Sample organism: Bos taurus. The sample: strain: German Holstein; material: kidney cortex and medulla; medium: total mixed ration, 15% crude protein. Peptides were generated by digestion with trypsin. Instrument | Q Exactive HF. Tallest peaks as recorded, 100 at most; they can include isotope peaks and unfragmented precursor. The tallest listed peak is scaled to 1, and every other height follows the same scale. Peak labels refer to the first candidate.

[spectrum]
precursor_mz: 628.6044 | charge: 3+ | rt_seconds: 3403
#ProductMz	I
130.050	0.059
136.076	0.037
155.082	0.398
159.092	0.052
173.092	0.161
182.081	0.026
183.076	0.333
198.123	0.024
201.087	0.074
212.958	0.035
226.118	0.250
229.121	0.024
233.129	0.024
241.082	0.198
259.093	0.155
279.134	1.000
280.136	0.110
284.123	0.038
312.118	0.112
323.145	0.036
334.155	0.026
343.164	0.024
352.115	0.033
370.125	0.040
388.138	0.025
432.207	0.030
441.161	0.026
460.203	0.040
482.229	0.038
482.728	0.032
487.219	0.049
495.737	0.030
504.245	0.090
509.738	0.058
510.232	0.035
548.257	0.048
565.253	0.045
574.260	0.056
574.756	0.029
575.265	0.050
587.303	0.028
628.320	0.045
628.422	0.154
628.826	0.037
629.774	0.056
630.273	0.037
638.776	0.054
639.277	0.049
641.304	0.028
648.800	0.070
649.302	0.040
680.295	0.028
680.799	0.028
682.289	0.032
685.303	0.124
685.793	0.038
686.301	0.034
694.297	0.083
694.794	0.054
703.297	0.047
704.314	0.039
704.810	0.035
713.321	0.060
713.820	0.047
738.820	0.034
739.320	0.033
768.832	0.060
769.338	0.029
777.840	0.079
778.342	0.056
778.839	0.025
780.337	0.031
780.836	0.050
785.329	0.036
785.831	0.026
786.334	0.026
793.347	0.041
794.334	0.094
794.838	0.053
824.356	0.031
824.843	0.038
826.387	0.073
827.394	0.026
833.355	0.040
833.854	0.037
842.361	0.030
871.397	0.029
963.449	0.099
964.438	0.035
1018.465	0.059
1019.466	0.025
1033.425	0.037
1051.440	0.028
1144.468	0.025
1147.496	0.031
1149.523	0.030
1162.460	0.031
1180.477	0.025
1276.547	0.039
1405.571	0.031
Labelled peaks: y1 = 182.081; y2 = 279.134; y4 = 504.245; y5 = 641.304; y7 = 826.387; y8 = 963.449; y8++ = 482.229; y9 = 1149.523; y10++ = 648.800; y11++ = 713.321; y12++ = 777.840; y13++ = 842.361; b2 = 201.087; y4-NH3 = 487.219; y11-H2O++ = 704.314; y12-H2O++ = 768.832; y13-H2O++ = 833.355; b2-H2O = 183.076; b3-H2O = 312.118; b4-H2O = 441.161; b13-H2O++ = 794.334; a2 = 173.092; PQ-CO internal = 198.123; PQ internal = 226.118; EE-H2O internal = 241.082; EE internal = 259.093; HGQ internal = 323.145; FW internal = 334.155; EEE-H2O internal = 370.125; EEE internal = 388.138; HGQH internal = 460.203; Y immonium = 136.076; W immonium = 159.092; y2 13C = 280.136; y8++ 13C = 482.728; y10++ 13C = 649.302; y11-H2O++ 13C = 704.810; y11++ 13C = 713.820; y12-H2O++ 13C = 769.338; y12++ 13C = 778.342; y12++ 13C2 = 778.839; b13-H2O++ 13C = 794.838; y7 13C = 827.394; y13-H2O++ 13C = 833.854
Rank 1: EAEEEFWHGQHPQPY [0.99]
Chemical formula: C86H110N22O27
Calculated monoisotopic mass: 1882.7911 Da
Matched intensity: 60%
Bond coverage: 11 of 14
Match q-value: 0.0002
Protein: NADH dehydrogenase [ubiquinone] 1 beta subcomplex subunit 9 (NDUFB9, Q02369)
Location: 66-80
Species: Bos taurus
Precursor neutral mass: 1882.791 Da
Cleavage: one end was not made by the enzyme
Residues the ladder does not order: E1-A2, G9-Q10, P12-Q13